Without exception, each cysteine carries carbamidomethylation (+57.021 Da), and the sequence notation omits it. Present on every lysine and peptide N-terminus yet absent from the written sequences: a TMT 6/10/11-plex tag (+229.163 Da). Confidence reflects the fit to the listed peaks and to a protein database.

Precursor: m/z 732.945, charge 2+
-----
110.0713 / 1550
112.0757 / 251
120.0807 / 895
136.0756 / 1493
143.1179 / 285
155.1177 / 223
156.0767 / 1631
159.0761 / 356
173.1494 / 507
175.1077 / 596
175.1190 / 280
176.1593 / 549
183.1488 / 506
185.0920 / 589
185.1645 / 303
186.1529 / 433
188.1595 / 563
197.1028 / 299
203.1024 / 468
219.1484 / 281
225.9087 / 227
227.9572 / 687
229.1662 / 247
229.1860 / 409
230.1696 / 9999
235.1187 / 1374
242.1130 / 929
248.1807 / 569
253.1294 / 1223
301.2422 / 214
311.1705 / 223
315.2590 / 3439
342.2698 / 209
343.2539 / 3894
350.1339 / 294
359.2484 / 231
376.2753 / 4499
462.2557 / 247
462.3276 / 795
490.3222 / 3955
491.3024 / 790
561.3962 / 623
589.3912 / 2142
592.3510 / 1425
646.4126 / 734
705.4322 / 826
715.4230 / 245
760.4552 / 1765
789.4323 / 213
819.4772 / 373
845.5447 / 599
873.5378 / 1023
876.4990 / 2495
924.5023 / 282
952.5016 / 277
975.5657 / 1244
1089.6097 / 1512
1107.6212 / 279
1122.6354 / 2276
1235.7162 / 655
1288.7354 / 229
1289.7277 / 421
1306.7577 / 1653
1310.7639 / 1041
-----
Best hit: IFVGNLTDK (99%)
Formula: C62[13C]8H115N13[15N]2O18 | Monoisotopic mass: 1463.8754 Da | Intensity explained: 66% | Bond coverage: 8 of 8 | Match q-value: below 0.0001 | Organism: Drosophila melanogaster
Labelled peaks: immonium F (120.08); intact tag (230.17); a(1) (315.26); b(1) (343.25); y(1)-NH3 (359.25); y(1) (376.28); a(2) (462.33); b(2) (490.32); y(2) (491.30); a(3) (561.40); b(3) (589.39); y(3) (592.35); b(4) (646.41); y(4) (705.43); b(5) (760.46); y(5) (819.48); a(6) (845.54); b(6) (873.54); y(6) (876.50); y(7) (975.57); b(8) (1089.61); y(8) (1122.64)

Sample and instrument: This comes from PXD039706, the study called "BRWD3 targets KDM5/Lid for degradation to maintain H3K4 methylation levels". In terms of species, the sample is from Drosophila melanogaster. Conditions of this sample: material: embryos; time: 18-24 h after egg laying; extract: anti-HA immunoprecipitation; mixed conditions: BRWD3-HA IP and Oregon-R control IP, 3 replicates each. Digestion was done with trypsin. Instrument used: Orbitrap Fusion. Fragmentation used: HCD.